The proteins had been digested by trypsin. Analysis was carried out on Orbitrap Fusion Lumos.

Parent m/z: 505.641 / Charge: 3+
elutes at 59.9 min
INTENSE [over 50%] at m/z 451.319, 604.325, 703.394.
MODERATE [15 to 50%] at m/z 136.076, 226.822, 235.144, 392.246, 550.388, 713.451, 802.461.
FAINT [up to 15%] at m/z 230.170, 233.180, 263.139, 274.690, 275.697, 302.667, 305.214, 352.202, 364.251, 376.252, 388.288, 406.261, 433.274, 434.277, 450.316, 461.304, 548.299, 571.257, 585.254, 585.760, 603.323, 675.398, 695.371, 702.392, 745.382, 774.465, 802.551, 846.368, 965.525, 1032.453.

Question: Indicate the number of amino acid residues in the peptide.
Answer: The peptide has 8 residues.

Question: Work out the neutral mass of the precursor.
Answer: Result 1513.901 Da; calc: (m/z − 1.00728) × 3.

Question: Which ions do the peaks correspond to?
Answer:
y1 +K[TMTpro] 451.319
y2 +V 550.388
y2²⁺ 275.697
y3 +Y 713.451
b1 +[TMTpro]-S 392.246
b3 +PD 604.325
b4 +V 703.394
b5 +V 802.461
b6 +Y 965.525
a1 364.251
a2 461.304
a4 675.398
a5 774.465
int VY-CO 235.144
int VY 263.139
Y immonium 136.076
cleaved tag 305.214

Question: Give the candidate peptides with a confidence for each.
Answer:
1. [TMTpro]-SPDVVYVK[TMTpro] [confident]